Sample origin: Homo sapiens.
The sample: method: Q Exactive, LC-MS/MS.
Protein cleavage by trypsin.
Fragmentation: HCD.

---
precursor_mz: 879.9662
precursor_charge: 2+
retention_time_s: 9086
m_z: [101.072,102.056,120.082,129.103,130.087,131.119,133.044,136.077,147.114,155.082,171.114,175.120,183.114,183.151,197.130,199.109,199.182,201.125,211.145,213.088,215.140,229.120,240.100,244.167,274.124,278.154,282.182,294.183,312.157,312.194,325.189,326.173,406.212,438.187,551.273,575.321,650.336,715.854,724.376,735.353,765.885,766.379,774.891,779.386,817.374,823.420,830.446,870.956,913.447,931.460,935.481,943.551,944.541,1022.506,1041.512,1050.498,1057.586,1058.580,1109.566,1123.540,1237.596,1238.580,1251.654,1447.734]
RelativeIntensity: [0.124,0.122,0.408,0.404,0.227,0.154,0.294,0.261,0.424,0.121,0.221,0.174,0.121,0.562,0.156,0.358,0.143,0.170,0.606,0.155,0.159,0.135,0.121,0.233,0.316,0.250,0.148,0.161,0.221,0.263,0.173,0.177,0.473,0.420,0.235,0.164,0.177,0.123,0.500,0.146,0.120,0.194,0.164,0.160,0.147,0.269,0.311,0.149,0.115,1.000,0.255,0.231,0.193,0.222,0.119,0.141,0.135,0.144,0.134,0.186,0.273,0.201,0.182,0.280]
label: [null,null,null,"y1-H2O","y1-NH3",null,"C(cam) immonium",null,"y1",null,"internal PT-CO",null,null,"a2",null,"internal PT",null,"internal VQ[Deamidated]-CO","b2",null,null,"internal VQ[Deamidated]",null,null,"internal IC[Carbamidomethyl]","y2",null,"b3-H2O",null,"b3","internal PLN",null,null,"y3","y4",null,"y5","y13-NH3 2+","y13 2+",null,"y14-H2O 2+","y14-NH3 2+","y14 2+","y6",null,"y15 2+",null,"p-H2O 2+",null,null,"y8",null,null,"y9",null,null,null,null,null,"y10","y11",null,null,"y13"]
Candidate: IPTPLNTSGVQ[Deamidated]VIC[Carbamidomethyl]MK, 99%
Molecular formula: C76H131N19O24S2 | Precursor mass error: +7.0 ppm | Explained intensity: 55% | Protein's organism: Homo sapiens